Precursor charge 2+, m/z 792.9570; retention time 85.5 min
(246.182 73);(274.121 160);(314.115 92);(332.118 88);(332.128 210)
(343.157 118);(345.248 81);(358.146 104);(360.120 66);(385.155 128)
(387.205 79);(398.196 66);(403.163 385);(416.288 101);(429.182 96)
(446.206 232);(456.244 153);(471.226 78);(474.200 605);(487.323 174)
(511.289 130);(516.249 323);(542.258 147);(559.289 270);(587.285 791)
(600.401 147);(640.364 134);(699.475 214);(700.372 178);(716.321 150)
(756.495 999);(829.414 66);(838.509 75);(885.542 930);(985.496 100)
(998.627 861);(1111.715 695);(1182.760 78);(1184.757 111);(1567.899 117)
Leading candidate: AEMAALIEGVLAAVVK (prob. 0.99)
Elemental formula: C71H125N17O21S | Monoisotopic mass: 1583.8957 Da | Precursor mass error: +2.4 ppm | Protein match: Aminopeptidase (SAMN05444388_101787, A0A1M6Q3V5) | Protein's organism: Flavobacterium johnsoniae | Peptide ends: one end was not made by the enzyme | Stretches of unproven order: A1-M3, V15-K16
Peaks accounted for: 246.182 (y2+), 274.121 (int MAA), 314.115 (b3-H2O+), 332.128 (b3+), 345.248 (y3+), 385.155 (b4-H2O+), 387.205 (int MAAL), 403.163 (b4+), 416.288 (y4+), 446.206 (a5+), 474.200 (b5+), 487.323 (y5+), 559.289 (a6+), 587.285 (b6+), 600.401 (y6+), 699.475 (y7+), 700.372 (b7+), 756.495 (y8+), 829.414 (b8+), 885.542 (y9+), 985.496 (b10+), 998.627 (y10+), 1111.715 (y11+), 1182.760 (y12+)

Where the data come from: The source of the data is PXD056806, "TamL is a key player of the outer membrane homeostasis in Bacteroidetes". The material is from Flavobacterium johnsoniae. Sample conditions: medium: CYE medium. Proteins were cut into peptides with trypsin. MS/MS acquired on timsTOF Pro.